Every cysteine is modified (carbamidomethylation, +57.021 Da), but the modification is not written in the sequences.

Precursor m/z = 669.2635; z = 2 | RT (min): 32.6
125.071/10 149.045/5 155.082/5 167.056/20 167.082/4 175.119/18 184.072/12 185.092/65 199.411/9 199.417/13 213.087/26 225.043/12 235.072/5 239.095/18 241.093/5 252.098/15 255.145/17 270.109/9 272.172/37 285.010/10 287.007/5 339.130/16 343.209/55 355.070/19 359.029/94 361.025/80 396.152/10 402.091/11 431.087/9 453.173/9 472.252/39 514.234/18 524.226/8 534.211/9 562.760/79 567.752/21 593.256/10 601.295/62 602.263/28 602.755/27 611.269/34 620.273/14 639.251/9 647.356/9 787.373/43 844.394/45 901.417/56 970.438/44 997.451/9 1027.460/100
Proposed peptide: DPGS[+79.9663]GGWEEAPR
Certainty: almost certain
Mass error: +2.9 ppm | Share of listed intensity explained: 61% | Bond coverage: 10 of 11 | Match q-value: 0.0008 | Protein: TNFAIP3-interacting protein 2 (TNIP2, Q8NFZ5) | Organism: Homo sapiens | Neutral mass: 1336.512 Da | Order not fixed by the main ion series: D1-P2
Annotation: 155.082: int. PG, 175.119: y1, 185.092: a2, 213.087: b2, 252.098: b3-H2O, 255.145: y2-NH3, 270.109: b3, 272.172: y2, 339.130: b4-H3PO4, 343.209: y3, 396.152: b5-H3PO4, 453.173: b6-H3PO4, 472.252: y4, 514.234: y10-H3PO4++, 562.760: y11-H3PO4++, 601.295: y5, 620.273: precursor-H3PO4++, 639.251: b7-H3PO4, 787.373: y6, 844.394: y7, 901.417: y8, 970.438: y9-H3PO4, 1027.460: y10-H3PO4

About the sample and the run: Biological source: Homo sapiens. Recorded for this sample: strain: U2OS; material: cells; genotype: stable HA-RelA expression; treatment: vehicle (DMSO); dose: 0.1% DMSO; time: 120 min; medium: DMEM with 10% FBS; extract: anti-HA RelA immunoprecipitation, TiO2 phosphopeptide enrichment. Digestion of the proteins employed trypsin. The fragmentation method was HCD, and the measurements were made on Q Exactive HF.